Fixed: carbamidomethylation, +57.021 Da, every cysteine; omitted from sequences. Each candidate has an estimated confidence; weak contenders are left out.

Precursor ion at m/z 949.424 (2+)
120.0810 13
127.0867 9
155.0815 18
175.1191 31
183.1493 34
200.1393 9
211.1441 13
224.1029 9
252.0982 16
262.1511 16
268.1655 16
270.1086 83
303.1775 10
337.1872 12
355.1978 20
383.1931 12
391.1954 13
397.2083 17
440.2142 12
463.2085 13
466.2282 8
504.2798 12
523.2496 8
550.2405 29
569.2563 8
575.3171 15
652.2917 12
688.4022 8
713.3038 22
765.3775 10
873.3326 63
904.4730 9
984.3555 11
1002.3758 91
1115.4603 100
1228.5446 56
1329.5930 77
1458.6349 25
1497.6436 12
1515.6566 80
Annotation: 175.1191: y1+ +R; 303.1775: y3+ +GA; 463.2085: y4+ +C; 550.2405: y5+ +S; 713.3038: y6+ +Y; 873.3326: y7+ +C; 1002.3758: y8+ +E; 1115.4603: y9+ +L; 1228.5446: y10+ +L; 1329.5930: y11+ +T; 1458.6349: y12+ +E; 1515.6566: y13+ +G; 270.1086: b3+ +DGP; 383.1931: b4+ +L; 440.2142: b5+ +G; 569.2563: b6+ +E; 1497.6436: y13-H2O+; 252.0982: b3-H2O+; 652.2917: b7-H2O+; 765.3775: b8-H2O+; 355.1978: a4+; 127.0867: int GP-CO; 155.0815: int GP; 183.1493: int PL-CO; 211.1441: int PL; 268.1655: int GPL; 397.2083: int PLGE
Assignment: DGPLGETLLECYSCGAR, probability 99%
Cleavages seen: 13 of 16
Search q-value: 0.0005
Observed mass: 1896.833 Da

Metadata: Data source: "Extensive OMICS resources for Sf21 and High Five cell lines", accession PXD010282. Species listed for the study: Spodoptera frugiperda and Trichoplusia ni. Recorded for this sample: strain: Sf21; material: cells; extract: tryptic peptides, high pH reversed-phase prefractionated; method: MaxQuant Andromeda peak list, HCD FTMS. The proteins were cleaved with trypsin. Processing: isotope clusters collapsed and converted to charge 1; other peaks left as measured.